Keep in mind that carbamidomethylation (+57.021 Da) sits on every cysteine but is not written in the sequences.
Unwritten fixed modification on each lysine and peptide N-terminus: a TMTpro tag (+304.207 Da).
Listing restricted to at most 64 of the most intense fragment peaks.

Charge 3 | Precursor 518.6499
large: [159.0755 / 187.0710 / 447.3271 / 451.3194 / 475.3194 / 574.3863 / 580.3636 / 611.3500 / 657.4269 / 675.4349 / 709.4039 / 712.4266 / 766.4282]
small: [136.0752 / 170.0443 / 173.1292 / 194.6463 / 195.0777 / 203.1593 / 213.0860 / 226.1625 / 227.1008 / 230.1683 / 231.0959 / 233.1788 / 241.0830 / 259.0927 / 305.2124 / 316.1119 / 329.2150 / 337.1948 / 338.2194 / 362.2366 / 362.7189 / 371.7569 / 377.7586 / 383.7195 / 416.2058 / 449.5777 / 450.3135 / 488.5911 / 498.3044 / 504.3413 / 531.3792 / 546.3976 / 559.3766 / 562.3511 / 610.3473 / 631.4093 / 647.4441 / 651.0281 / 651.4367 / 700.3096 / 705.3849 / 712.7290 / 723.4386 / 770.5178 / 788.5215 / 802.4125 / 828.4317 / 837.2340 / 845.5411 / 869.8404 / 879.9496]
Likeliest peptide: GIVTIGEEK
ID confidence: secure, 99%
Modifications: only the fixed ones; Calculated monoisotopic mass: 1552.9322 Da; Cleavages seen: 8 of 8; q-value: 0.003; Source protein: Neuronal membrane glycoprotein M6-a (GPM6A, P51674); Precursor neutral mass: 1552.928 Da; Order taken from the database: none
Explained peaks:
675.4349 b4
451.3194 y1
475.3194 b2
574.3863 b3
580.3636 y2
657.4269 b4-H2O
766.4282 y4
709.4039 y3
447.3271 a2
159.0755 int GE-CO
187.0710 int GE
562.3511 y2-H2O
845.5411 b6
546.3976 a3
362.2366 b1
226.1625 y1(2+)
305.2124 intact tag
788.5215 b5
647.4441 a4
241.0830 int EE-H2O
383.7195 y4(2+)
231.0959 int EE-CO
316.1119 int GEE
770.5178 b5-H2O
259.0927 int EE

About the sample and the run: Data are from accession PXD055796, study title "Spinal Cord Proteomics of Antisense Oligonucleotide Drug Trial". Species of origin: Homo sapiens. Experimental condition: run type: fraction series; material: spinal cord tissue; extract: high-pH reversed-phase peptide fraction; fraction: 86. The proteins had been digested by trypsin. Spectra were recorded on Orbitrap Astral using HCD fragmentation.